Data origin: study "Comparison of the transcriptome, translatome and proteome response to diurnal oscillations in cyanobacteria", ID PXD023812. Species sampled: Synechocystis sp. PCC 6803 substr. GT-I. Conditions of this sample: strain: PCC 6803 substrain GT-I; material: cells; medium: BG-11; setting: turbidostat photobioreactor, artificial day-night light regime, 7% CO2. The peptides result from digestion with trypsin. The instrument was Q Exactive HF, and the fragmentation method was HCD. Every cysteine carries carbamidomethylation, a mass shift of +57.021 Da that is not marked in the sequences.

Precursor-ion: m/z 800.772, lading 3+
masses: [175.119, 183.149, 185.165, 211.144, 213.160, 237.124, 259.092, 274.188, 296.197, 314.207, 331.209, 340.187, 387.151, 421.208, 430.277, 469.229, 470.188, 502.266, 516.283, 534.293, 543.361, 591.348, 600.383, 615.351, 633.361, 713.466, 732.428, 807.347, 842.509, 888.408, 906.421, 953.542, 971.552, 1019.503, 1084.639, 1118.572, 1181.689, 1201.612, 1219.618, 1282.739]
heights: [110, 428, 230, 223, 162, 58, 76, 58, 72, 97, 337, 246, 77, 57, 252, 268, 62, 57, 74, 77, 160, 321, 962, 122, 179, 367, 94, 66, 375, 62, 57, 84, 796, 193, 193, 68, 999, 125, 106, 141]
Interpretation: LVTYGVVS(fo)GDVTPIEEIGLVGVR
Match probability: 85%
PTMs: formylation on S8 | Monoisotopic mass: 2399.2948 Da | Explained intensity: 96% | Protein match: Allophycocyanin alpha chain (apcA, Q01951) | Organism: Synechocystis sp. | Measured neutral mass: 2399.294 Da | Residues whose order the peaks leave open: L1-V2, Y4-G5, S8-D10
Ion assignments:
| m/z | ion |
|---|---|
| 175.119 | y1 |
| 274.188 | y2 |
| 331.209 | y3 |
| 430.277 | y4 |
| 543.361 | y5 |
| 600.383 | y6 |
| 713.466 | y7 |
| 842.509 | y8 |
| 971.552 | y9 |
| 1084.639 | y10 |
| 1181.689 | y11 |
| 591.348 | y11^2+ |
| 1282.739 | y12 |
| 213.160 | b2 |
| 314.207 | b3 |
| 534.293 | b5 |
| 633.361 | b6 |
| 732.428 | b7 |
| 1019.503 | b10 |
| 1118.572 | b11 |
| 1219.618 | b12 |
| 953.542 | y9-18 |
| 296.197 | b3-18 |
| 516.283 | b5-18 |
| 615.351 | b6-18 |
| 1201.612 | b12-18 |
| 185.165 | a2 |
| 183.149 | int(PI-28) |
| 211.144 | int(PI) |
| 259.092 | int(EE) |
| 340.187 | int(PIE) |
| 387.151 | int(VS(fo)GD) |
| 421.208 | int(VTYG) |
| 469.229 | int(PIEE) |